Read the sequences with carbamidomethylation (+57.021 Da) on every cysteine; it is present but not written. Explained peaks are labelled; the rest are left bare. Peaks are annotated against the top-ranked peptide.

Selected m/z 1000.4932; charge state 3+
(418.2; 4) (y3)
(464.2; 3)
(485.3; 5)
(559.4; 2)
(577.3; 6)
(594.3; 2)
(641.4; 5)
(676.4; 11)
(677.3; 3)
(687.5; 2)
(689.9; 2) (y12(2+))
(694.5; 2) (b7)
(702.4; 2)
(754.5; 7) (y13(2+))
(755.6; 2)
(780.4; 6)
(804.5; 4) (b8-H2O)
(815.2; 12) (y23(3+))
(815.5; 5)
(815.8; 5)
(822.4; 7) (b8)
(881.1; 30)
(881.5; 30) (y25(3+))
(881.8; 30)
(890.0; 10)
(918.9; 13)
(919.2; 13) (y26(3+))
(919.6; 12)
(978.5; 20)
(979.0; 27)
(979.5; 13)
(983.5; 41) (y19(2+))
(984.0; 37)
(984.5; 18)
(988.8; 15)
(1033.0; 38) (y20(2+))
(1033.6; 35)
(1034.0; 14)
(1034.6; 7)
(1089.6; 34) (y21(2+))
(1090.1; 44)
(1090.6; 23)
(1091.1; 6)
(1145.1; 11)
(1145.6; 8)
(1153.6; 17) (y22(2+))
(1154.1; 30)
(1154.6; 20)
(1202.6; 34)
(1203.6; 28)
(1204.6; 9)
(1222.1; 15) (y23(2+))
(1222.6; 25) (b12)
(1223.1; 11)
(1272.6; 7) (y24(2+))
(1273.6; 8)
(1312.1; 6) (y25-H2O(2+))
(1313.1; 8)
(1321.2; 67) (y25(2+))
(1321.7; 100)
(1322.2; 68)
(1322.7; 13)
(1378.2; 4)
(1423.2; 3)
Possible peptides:
1) SGTLPTHQIVGMGAAAELAVQSMESDSRR (fairly confident)
Modified residues: none
Molecular formula: C123H207N39O44S2
Calculated mass: 2998.4601 Da
Matched intensity: 30%
Cleavages seen: 12 of 28
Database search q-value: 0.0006
Residues the ladder does not order: S1-T3, G11-M12, G13-A16, L18-D26, S27-R29

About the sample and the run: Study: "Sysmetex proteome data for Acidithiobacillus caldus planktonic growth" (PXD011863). The biological material was derived from Acidithiobacillus caldus. Recorded for this sample: material: planktonic cells. Digestion enzyme: trypsin. The instrument used was LTQ Orbitrap Elite. Fragment masses are of low resolution, good to about 0.5 m/z.